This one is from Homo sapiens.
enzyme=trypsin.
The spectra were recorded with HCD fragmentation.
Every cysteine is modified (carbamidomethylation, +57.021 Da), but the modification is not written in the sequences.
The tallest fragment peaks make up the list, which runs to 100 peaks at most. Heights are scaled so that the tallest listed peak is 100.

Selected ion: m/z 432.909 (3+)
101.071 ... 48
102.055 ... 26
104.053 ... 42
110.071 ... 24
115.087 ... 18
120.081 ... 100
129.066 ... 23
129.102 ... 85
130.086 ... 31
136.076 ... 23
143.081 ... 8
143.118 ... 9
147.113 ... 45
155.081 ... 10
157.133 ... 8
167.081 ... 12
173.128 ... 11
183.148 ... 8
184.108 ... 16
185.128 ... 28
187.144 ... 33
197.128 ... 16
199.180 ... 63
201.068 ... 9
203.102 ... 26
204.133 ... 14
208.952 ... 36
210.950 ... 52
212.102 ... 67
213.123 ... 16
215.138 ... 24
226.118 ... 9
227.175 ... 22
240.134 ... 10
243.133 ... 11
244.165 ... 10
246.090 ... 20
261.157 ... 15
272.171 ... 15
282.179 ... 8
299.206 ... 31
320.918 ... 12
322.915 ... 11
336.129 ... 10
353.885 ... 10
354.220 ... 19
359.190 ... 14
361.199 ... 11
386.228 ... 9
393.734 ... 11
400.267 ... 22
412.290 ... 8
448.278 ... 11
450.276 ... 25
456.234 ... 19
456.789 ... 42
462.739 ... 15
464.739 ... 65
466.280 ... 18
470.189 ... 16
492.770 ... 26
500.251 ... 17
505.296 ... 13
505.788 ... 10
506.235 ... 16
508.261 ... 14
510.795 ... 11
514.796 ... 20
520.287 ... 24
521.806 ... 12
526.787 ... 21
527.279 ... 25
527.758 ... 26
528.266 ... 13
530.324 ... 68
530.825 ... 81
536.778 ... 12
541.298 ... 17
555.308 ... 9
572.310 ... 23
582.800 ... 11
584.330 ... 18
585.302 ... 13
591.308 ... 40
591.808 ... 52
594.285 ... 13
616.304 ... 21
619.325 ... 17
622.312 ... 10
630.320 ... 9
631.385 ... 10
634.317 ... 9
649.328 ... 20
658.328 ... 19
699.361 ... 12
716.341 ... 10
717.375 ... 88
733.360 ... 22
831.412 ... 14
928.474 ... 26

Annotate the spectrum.
| m/z | ion |
|---|---|
| 147.113 | y1 +K |
| 505.296 | y4 +EKT |
| 717.375 | y6 +PD |
| 359.190 | y6^2 |
| 831.412 | y7 +N |
| 928.474 | y8 +P |
| 464.739 | y8^2 |
| 500.251 | y9^2 +A |
| 227.175 | b2 +IL |
| 129.102 | y1-H2O |
| 130.086 | y1-NH3 |
| 699.361 | y6-H2O |
| 199.180 | a2 |
| 102.055 | imm(E) |

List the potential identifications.
ILAAPNPDEKTK [confident, 99%]

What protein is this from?
Syntaxin-1B (STX1B, P61266), residues 60 to 71.

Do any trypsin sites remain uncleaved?
Yes; the enzyme missed 1, after K10.